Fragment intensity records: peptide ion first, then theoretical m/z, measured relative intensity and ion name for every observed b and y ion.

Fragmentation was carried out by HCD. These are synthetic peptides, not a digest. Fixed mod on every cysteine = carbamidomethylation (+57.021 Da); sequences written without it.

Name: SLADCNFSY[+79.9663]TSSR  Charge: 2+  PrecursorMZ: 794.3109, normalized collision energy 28
175.119 6 y1
201.123 69 b2
262.151 6 y2
272.160 17 b3
349.183 17 y3
387.187 15 b4
450.231 30 y4
658.734 3 y10²⁺
693.260 27 y5
694.253 15 y11²⁺
780.292 100 y6
808.329 5 b7
927.361 62 y7
1041.404 51 y8
1201.434 20 y9
1316.461 42 y10
1387.498 29 y11

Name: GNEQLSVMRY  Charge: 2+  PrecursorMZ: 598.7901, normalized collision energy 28
172.072 17 b2
182.081 2 y1
301.114 18 b3
338.182 13 y2
429.173 8 b4
448.737 1 y7²⁺
469.223 29 y3
513.258 1 y8²⁺
542.257 7 b5
568.291 23 y4
629.289 1 b6
655.323 100 y5
768.407 63 y6
896.466 32 y7
1015.499 1 b9
1025.508 11 y8

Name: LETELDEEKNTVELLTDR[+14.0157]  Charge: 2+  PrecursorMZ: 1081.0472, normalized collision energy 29
189.135 74 y1
243.134 27 b2
344.182 20 b3
405.209 21 y3
473.224 12 b4
518.293 19 y4
631.377 41 y5
760.420 21 y6
844.939 48 y14²⁺
959.984 88 y16²⁺
1024.505 18 y17²⁺
1074.579 100 y9
1202.674 71 y10
1331.717 35 y11
1460.759 17 y12
1575.786 24 y13

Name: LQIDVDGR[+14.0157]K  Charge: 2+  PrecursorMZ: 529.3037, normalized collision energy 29
242.150 100 b2
294.677 3 y5²⁺
355.234 7 b3
374.251 22 y3
408.732 15 y7²⁺
456.251 2 b8²⁺
470.261 7 b4
472.762 16 y8²⁺
489.278 34 y4
569.329 1 b5
588.346 35 y5
703.373 51 y6
816.457 92 y7
944.516 4 y8

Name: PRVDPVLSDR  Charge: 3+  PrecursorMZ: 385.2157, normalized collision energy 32
175.119 40 y1
234.632 55 b4²⁺
245.635 1 y4²⁺
254.161 13 b2
283.158 11 b5²⁺
290.146 5 y2
353.230 5 b3
377.178 49 y3
468.257 89 b4
490.262 100 y4
565.309 60 b5
589.330 6 y5
664.378 18 b6
686.383 3 y6